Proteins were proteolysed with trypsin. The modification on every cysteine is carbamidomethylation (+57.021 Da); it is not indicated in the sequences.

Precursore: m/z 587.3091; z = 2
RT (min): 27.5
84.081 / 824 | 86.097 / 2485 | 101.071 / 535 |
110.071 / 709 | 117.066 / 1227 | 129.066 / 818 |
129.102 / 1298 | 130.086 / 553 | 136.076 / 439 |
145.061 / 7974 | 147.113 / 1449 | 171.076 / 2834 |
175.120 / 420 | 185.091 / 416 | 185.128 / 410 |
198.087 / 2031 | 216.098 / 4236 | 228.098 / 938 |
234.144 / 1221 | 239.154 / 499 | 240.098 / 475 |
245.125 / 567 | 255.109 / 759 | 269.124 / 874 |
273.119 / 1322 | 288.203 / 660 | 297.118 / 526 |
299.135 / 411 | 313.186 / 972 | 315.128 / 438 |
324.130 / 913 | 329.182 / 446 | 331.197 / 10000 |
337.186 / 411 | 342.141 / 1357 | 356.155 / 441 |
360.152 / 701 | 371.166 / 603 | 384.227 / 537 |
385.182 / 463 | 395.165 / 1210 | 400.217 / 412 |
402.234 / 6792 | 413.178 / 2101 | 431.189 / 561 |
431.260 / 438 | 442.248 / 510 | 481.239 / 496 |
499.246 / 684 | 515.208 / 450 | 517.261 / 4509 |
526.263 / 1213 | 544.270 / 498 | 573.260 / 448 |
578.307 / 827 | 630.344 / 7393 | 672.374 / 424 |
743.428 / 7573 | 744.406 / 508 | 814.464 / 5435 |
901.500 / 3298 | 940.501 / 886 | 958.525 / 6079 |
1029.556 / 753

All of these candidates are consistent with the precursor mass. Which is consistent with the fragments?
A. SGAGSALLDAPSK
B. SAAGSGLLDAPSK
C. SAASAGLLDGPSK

Best fit: A

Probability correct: 99%
Peak identities: 84.08: imm(K-NH3), 86.10: imm(L/I), 101.07: int(GA-CO), 117.07: a(2), 129.07: int(GA), 129.10: y(1)-H2O, 130.09: y(1)-NH3, 145.06: b(2), 147.11: y(1), 185.09: int(PS), 185.13: int(AL), 198.09: b(3)-H2O, 216.10: b(3), 234.14: y(2), 245.13: a(4), 255.11: b(4)-H2O, 273.12: b(4), 313.19: y(3)-H2O, 329.18: int(GSAL), 331.20: y(3), 342.14: b(5)-H2O, 360.15: b(5), 384.23: y(4)-H2O, 402.23: y(4), 413.18: b(6)-H2O, 431.19: b(6), 442.25: y(9)-H2O 2+, 499.25: y(5)-H2O, 517.26: y(5), 526.26: b(7)-H2O, 544.27: b(7), 578.31: prec-H2O 2+, 630.34: y(6), 743.43: y(7), 814.46: y(8), 901.50: y(9), 940.50: y(10)-H2O, 958.53: y(10), 1029.56: y(11)